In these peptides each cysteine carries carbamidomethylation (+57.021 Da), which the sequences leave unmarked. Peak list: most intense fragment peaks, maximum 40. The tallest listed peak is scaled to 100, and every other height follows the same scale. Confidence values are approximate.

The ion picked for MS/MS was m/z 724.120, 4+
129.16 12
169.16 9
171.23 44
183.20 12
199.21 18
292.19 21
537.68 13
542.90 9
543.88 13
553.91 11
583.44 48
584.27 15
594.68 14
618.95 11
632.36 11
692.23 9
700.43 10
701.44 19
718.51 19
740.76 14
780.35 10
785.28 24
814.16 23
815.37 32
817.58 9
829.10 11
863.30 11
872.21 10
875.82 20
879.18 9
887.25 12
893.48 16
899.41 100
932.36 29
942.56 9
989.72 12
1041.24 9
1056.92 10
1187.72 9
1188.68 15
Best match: VVAWNDLVRGESHVDCASLSDPVLVR
Confidence: 60%
Peak labels:
a2: 171.23
b2: 199.21
y5++: 292.19
y5: 583.44
y5 iso1: 584.27
b7-H2O: 780.35
y7: 785.28
y23+++: 875.82
y24+++: 899.41
y25+++: 932.36
b18-H2O++: 989.72

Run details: The sample was obtained from Methylorubrum extorquens PA1. Sample details: strain: PA1; material: bacterial cells. The proteins had been digested by trypsin. Acquired on Orbitrap Fusion with HCD. MS2 resolution: low (0.5 m/z tolerance).